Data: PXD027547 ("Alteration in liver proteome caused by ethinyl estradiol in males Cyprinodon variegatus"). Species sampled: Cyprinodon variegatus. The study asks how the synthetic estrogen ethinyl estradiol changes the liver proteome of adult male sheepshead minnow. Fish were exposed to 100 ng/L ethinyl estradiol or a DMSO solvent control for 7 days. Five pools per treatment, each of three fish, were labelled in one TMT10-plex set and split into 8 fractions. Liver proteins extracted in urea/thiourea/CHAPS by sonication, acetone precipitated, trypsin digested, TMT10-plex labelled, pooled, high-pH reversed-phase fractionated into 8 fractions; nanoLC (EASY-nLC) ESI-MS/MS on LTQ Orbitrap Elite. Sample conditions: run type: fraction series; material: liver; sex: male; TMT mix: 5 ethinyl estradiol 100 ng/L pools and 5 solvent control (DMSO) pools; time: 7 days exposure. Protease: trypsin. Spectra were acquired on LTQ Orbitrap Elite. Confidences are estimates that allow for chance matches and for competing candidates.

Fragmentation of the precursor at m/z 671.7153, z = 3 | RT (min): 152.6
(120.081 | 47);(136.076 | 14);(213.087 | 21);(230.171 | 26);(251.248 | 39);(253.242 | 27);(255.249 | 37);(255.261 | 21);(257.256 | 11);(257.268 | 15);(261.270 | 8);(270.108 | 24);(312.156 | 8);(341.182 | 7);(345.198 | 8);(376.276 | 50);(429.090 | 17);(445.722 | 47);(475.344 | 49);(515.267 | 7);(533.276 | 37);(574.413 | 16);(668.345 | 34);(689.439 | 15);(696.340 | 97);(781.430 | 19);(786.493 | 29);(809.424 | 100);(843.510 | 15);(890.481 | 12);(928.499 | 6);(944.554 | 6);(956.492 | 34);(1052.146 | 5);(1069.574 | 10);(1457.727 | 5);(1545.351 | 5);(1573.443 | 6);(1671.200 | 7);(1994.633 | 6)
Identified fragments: {"809.424": "b5", "696.340": "b4", "376.276": "y1", "475.344": "y2", "120.081": "immonium F", "533.276": "b3", "668.345": "a4", "956.492": "b6", "786.493": "y5", "230.171": "intact tag", "270.108": "int(GPD)", "213.087": "int(PD)", "781.430": "a5", "574.413": "y3", "689.439": "y4", "843.510": "y6", "136.076": "immonium Y", "1069.574": "b7", "312.156": "int(PDV)", "345.198": "b1", "515.267": "b3-H2O", "944.554": "y7", "928.499": "a6"}
Sequence: [TMT6plex]-DTSYLFITGPDVVK[TMT6plex] [high]
Mods: a TMT 6/10/11-plex tag on the N-terminus and a TMT 6/10/11-plex tag on K14 | Chemical formula: C88[13C]8H151N17[15N]2O27 | Theoretical neutral mass: 2012.1236 Da | Error: +0.2 ppm | Intensity explained: 71% | Cleavages seen: 12 of 13 | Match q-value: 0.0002 | Precursor neutral mass: 2012.124 Da